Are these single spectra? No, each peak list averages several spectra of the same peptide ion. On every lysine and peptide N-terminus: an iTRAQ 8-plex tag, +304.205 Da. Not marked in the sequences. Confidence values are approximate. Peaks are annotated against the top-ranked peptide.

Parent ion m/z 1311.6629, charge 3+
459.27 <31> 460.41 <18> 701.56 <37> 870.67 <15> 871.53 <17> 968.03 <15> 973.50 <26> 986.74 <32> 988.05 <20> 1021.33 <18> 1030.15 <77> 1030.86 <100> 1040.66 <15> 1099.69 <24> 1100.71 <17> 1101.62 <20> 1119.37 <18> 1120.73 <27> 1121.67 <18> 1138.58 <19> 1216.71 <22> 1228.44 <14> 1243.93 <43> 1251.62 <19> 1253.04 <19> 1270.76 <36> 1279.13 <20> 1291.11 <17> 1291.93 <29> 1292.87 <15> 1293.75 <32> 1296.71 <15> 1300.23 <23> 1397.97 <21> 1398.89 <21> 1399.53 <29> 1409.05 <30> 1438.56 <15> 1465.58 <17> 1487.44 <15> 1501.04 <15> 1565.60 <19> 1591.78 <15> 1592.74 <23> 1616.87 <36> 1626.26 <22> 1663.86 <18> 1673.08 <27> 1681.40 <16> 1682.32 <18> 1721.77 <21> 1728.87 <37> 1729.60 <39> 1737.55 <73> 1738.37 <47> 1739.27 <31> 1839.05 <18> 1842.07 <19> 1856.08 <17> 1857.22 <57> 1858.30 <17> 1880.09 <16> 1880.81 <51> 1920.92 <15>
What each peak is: 459.27: y4 | 701.56: y6 +EI | 871.53: y8 +GL | 986.74: y9 +D | 1099.69: y10 +L | 1592.74: y15 | 1857.22: y17 +YT | 1409.05: y25^2 | 1216.71: b9 | 1120.73: b17^2 | 1616.87: b27^2 | 1681.40: b28^2 +E | 1880.09: b32^2 | 1030.15: b16-18^2 | 1465.58: b24-18^2 | 1728.87: b29-18^2 | 1100.71: y10 13C | 1858.30: y17 13C
Peptide: QSQSAPLTVEEQIM(ox)TIYTGTN(deam)GYLDGLEIGQVR (55%); or Q(deam)SQSAPLTVEEQIM(ox)TIYTGTNGYLDGLEIGQVR (15%); or QSQSAPLTVEEQ(deam)IM(ox)TIYTGTNGYLDGLEIGQVR (10%); or QSQ(deam)SAPLTVEEQIM(ox)TIYTGTNGYLDGLEIGQVR (10%)
Source protein: ATP synthase subunit alpha, chloroplastic (atpA, P56757)

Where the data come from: organism=Arabidopsis thaliana. Fragmentation technique: CID. Fragment m/z values are accurate only to about 0.5.